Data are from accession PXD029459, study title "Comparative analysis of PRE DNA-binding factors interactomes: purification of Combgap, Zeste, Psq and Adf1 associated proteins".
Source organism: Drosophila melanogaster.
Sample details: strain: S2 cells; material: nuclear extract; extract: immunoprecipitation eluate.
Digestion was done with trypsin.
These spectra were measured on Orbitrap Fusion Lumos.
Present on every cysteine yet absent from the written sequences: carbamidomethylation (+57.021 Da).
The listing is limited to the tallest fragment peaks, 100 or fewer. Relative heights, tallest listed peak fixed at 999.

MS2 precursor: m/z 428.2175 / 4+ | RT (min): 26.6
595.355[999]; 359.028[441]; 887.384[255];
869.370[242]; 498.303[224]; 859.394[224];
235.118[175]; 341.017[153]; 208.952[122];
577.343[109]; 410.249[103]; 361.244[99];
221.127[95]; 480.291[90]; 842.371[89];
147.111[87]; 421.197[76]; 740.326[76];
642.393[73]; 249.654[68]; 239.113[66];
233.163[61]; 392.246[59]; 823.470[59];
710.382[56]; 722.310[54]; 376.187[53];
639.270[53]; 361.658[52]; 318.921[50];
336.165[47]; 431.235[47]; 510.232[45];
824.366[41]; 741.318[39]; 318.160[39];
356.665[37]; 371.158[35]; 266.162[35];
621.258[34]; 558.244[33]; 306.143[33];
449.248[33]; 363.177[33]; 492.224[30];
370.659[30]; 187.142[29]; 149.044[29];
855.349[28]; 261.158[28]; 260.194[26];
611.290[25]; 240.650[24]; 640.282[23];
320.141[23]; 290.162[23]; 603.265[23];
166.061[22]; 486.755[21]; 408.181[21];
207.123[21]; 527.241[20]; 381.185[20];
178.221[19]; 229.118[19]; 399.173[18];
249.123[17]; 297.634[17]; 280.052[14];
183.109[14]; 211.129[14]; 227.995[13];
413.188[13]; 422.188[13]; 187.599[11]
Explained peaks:
  147.111 y1+ +K
  260.194 y2+ +I
  361.244 y3+ +T
  498.303 y4+ +H
  249.654 y4++
  595.355 y5+ +P
  710.382 y6+ +D
  823.470 y7+ +L
  266.162 b2+ +HK
  381.185 b3+ +D
  510.232 b4+ +E
  639.270 b5+ +E
  320.141 b5++
  740.326 b6+ +T
  370.659 b6++
  887.384 b7+ +F
  558.244 b9++ +LD
  480.291 y4-H2O+
  240.650 y4-H2O++
  577.343 y5-H2O+
  363.177 b3-H2O+
  492.224 b4-H2O+
  621.258 b5-H2O+
  722.310 b6-H2O+
  361.658 b6-H2O++
  869.370 b7-H2O+
  859.394 a7+
  207.123 internal PH-CO
  221.127 internal TF-CO
  229.118 internal LD
  233.163 internal FL-CO
  235.118 internal PH
  239.113 internal HT
  249.123 internal TF
  261.158 internal FL
  336.165 internal PHT
  376.187 internal FLD
  449.248 internal PHTI
Leading candidate: HKDEETFLDPHTIK (99%)
Modified residues: none; Error: -0.7 ppm; Backbone bonds with an ion: 12 of 13; Protein: Dolichyl-phosphate beta-glucosyltransferase (wol, Q9VLQ1); Residues: 40-53; Organism: Drosophila melanogaster; Precursor neutral mass: 1708.841 Da; Order not shown by the fragments: H1-K2